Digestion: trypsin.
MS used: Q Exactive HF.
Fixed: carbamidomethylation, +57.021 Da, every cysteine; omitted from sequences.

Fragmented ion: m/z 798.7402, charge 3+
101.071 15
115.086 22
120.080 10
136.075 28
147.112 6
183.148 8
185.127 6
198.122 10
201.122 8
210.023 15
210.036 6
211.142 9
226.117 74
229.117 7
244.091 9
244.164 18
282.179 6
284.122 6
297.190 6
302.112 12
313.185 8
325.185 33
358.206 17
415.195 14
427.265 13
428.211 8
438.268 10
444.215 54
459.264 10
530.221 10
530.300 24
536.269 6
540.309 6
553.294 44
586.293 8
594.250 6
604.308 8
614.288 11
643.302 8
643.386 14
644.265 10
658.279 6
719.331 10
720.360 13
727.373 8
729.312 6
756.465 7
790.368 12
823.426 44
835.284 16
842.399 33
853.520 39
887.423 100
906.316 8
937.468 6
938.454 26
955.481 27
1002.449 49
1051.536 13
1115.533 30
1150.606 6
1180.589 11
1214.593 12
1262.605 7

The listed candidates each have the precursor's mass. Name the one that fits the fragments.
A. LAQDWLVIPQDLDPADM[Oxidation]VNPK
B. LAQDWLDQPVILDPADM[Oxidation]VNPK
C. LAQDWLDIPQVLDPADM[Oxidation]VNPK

C, i.e. LAQDWLDIPQVLDPADM[Oxidation]VNPK. Matches (b and y ions) = 15 for A, 16 for B and 20 for C.

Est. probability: 99%
Matched peaks:
imm(Q)	101.071
y1	147.112
int IP-28	183.148
b2	185.127
int PQ-28	198.122
int LD-28	201.122
int IP	211.142
int PQ	226.117
int LD	229.117
int QD	244.091
y2	244.164
int DPA	284.122
int DW	302.112
b3	313.185
int PQV	325.185
y3	358.206
int DWL	415.195
b4	428.211
int IPQV	438.268
y8^2	444.215
int DWLD	530.221
y5-64	540.309
int PQVLD	553.294
a5	586.293
y5	604.308
b5	614.288
int PADM[Oxidation]VN	644.265
y6	719.331
y13^2	720.360
b6	727.373
y7	790.368
y8-64	823.426
b7	842.399
y8	887.423
b8-18	937.468
b8-17	938.454
b8	955.481
y9	1002.449
y10-64	1051.536
y10	1115.533
y11-64	1150.606
b10	1180.589
y11	1214.593